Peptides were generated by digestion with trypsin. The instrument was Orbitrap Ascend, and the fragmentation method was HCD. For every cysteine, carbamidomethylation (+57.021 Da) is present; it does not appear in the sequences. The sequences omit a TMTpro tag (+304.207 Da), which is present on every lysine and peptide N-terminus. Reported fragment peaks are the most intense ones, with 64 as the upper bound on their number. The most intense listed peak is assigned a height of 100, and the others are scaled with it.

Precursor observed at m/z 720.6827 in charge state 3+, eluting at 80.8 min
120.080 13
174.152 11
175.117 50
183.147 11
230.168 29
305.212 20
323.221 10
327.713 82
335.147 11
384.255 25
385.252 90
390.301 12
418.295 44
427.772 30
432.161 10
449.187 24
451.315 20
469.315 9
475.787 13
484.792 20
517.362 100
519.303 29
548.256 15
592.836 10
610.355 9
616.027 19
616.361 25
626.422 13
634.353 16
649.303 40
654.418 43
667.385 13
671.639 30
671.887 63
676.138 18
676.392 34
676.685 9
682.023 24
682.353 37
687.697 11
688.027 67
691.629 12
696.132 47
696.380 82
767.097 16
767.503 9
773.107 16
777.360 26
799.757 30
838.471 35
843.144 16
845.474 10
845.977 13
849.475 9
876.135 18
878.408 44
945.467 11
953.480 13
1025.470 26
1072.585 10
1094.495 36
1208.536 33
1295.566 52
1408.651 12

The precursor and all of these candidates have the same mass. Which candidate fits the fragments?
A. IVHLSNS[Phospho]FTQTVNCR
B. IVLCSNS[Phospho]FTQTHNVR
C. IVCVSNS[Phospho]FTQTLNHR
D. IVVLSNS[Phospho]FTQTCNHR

Choice A, IVHLSNS[Phospho]FTQTVNCR. In terms of matched b and y ions, the counts are 16 for A, 3 for B, 3 for C and 3 for D.

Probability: 99%
Explained peaks: 120.080 -> immonium F | 175.117 -> y1 | 305.212 -> cleaved tag | 327.713 -> b3++ | 335.147 -> y2 | 384.255 -> b4++ | 390.301 -> a1 | 418.295 -> b1 | 427.772 -> b5++ | 432.161 -> y3-NH3 | 449.187 -> y3 | 475.787 -> b6-H2O++ | 484.792 -> b6++ | 517.362 -> b2 | 519.303 -> b7-H3PO4++ | 548.256 -> y4 | 592.836 -> b8-H3PO4++ | 626.422 -> a3 | 649.303 -> y5 | 654.418 -> b3 | 688.027 -> parent-H3PO4+++ | 767.503 -> b4 | 777.360 -> y6 | 878.408 -> y7 | 1025.470 -> y8 | 1094.495 -> y9-H3PO4 | 1208.536 -> y10-H3PO4 | 1295.566 -> y11-H3PO4 | 1408.651 -> y12-H3PO4